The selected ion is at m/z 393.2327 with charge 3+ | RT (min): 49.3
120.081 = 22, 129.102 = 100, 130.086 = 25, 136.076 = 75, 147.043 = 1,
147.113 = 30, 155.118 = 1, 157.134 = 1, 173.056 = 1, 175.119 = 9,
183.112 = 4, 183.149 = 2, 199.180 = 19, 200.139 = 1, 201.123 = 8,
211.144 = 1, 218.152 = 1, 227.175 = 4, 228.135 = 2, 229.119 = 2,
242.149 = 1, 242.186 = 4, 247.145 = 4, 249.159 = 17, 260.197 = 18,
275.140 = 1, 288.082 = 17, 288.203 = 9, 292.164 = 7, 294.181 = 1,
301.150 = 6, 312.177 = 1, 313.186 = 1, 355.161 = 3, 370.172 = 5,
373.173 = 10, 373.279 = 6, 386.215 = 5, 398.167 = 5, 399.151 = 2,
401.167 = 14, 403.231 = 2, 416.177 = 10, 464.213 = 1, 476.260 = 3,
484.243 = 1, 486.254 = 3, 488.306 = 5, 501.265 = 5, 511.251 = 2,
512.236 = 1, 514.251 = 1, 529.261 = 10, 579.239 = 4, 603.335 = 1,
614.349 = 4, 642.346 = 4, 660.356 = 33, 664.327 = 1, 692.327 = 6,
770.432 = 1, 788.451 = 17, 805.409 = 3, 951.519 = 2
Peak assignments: 129.102 = y1-H2O, 130.086 = y1-NH3, 136.076 = immonium Y, 147.113 = y1, 173.056 = GD internal, 199.180 = a2, 201.123 = DI-CO internal, 227.175 = b2, 229.119 = DI internal, 242.186 = y2-H2O, 260.197 = y2, 288.082 = GDD internal, 292.164 = YK internal, 301.150 = KGD internal, 373.279 = y3, 386.215 = y7-NH3^2, 401.167 = GDDI internal, 416.177 = KGDD internal, 464.213 = YKGD internal, 476.260 = y8^2, 488.306 = y4, 603.335 = y5, 642.346 = y6-H2O, 660.356 = y6, 788.451 = y7, 805.409 = b7, 951.519 = y8
Proposed peptide: ILYKGDDILK
Estimated probability: 0.99
Mods: none; Elemental formula: C55H92N12O16; Precursor mass error: +0.7 ppm; Matched intensity: 73%; Bonds covered: 8 of 9; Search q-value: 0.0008; Protein: Oligopeptide/dipeptide ABC transporter, ATP-binding protein (TDE_1271, Q73N84); Neutral mass: 1176.676 Da; Order taken from the database: none

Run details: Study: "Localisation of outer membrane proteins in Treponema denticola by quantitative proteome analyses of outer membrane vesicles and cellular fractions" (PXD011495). The sample comes from Treponema denticola ATCC 35405. Conditions of this sample: strain: ATCC 35405. Digestion: trypsin. Instrument | Q Exactive.